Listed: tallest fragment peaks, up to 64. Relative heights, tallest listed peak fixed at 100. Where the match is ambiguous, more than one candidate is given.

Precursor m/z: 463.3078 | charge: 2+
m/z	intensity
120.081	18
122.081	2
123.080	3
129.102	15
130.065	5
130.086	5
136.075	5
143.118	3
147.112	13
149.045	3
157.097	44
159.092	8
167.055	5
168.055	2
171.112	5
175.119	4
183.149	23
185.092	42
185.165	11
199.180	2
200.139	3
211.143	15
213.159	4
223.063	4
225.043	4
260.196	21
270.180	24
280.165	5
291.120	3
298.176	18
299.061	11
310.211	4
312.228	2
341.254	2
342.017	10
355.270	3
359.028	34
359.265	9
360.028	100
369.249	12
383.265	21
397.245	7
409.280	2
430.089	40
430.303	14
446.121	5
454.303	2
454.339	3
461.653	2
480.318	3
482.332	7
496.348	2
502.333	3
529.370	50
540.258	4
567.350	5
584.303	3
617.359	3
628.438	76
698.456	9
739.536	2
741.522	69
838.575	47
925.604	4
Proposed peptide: SPLVVAVLK (almost certain, 99%)
Calculated monoisotopic mass: 924.6008 Da | Precursor error: +0.3 ppm | Bonds covered: 8 of 8 | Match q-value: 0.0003 | Neutral mass: 924.601 Da | Stretches of unproven order: none
Peak assignments: 147.112 y_1 | 260.196 y_2 | 359.265 y_3 | 430.303 y_4 | 529.370 y_5 | 628.438 y_6 | 741.522 y_7 | 838.575 y_8 | 185.092 b_2 | 298.176 b_3 | 397.245 b_4 | 567.350 b_6 | 129.102 y_1-H2O | 130.086 y_1-NH3 | 341.254 y_3-H2O | 280.165 b_3-H2O | 157.097 a_2 | 270.180 a_3 | 369.249 a_4 | 454.303 p-H2O 2+ | 925.604 p | 143.118 int. VA-CO | 171.112 int. VA | 183.149 int. PL-CO | 185.165 int. LV-CO | 211.143 int. PL | 213.159 int. LV | 310.211 int. PLV | 312.228 int. LVV | 383.265 int. LVVA | 409.280 int. PLVV | 480.318 int. PLVVA

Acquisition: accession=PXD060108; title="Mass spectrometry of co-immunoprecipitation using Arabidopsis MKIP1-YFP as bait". The sample was taken from Arabidopsis thaliana. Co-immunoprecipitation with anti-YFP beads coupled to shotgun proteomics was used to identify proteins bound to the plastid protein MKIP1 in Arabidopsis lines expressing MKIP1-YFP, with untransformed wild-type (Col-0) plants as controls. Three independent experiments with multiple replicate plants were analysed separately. The digest was prepared with trypsin. Analysis was carried out on Q Exactive. Fragments with a clear isotope pattern were recalculated as singly charged ions.